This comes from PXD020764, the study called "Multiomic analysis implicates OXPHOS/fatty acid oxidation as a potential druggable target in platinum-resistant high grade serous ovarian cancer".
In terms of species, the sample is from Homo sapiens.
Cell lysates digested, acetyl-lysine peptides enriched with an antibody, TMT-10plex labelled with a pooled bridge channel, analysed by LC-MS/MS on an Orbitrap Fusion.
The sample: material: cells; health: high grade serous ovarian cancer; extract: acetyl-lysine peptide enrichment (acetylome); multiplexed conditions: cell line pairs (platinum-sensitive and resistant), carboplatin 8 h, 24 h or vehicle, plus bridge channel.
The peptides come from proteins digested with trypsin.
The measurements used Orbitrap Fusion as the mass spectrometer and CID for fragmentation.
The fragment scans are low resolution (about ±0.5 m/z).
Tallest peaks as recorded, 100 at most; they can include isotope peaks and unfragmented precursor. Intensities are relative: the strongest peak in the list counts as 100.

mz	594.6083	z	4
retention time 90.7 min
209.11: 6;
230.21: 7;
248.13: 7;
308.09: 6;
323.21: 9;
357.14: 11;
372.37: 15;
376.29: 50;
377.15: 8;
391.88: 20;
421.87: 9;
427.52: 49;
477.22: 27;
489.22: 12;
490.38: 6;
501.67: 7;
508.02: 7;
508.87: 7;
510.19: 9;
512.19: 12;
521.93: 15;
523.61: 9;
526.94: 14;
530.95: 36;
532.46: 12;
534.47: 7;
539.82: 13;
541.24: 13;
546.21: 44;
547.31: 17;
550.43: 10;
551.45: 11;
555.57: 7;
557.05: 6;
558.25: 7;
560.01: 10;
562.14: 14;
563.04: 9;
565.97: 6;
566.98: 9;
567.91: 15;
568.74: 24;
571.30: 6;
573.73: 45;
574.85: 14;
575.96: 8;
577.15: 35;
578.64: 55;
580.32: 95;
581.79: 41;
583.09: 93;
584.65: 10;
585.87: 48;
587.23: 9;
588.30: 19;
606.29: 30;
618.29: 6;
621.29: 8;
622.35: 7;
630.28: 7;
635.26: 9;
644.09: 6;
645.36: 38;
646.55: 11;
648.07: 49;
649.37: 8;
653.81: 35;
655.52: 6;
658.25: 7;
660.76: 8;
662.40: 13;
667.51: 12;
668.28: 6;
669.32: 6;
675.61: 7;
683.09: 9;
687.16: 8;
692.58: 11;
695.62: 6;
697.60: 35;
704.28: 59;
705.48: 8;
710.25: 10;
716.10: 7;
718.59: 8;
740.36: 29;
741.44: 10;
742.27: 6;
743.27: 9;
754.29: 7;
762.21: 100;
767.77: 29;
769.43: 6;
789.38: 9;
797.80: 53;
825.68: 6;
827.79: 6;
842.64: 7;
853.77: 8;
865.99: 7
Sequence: (tmt)-VREEVPLELVEAHVK(ac)K(tmt)
Probability: 99%
Modified residues: a TMT 6/10/11-plex tag on the N-terminus, acetylation on K15 and a TMT 6/10/11-plex tag on K16 | Molecular formula: C102[13C]8H185N25[15N]2O30 | Theoretical neutral mass: 2374.3990 Da | Error: +2.2 ppm | Intensity explained: 27% | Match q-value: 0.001 | Protein: SWI/SNF complex subunit SMARCC1 (SMARCC1, Q92922) | Observed mass: 2374.404 Da | Stretches of unproven order: V1-E4, P6-L7, E8-L9
Assigned peaks: 762.21 -> b11(2+), 797.80 -> b12(2+), 376.29 -> y1, 648.07 -> b9(2+), 546.21 -> y2, 645.36 -> y3, 697.60 -> b10(2+), 391.88 -> y4(2+), 547.31 -> y2 13C, 372.37 -> b4(2+), 526.94 -> b7(2+), 662.40 -> y9(2+), 646.55 -> y3 13C, 743.27 -> b4, 421.87 -> b5(2+), 377.15 -> y1 13C, 865.99 -> b13(2+)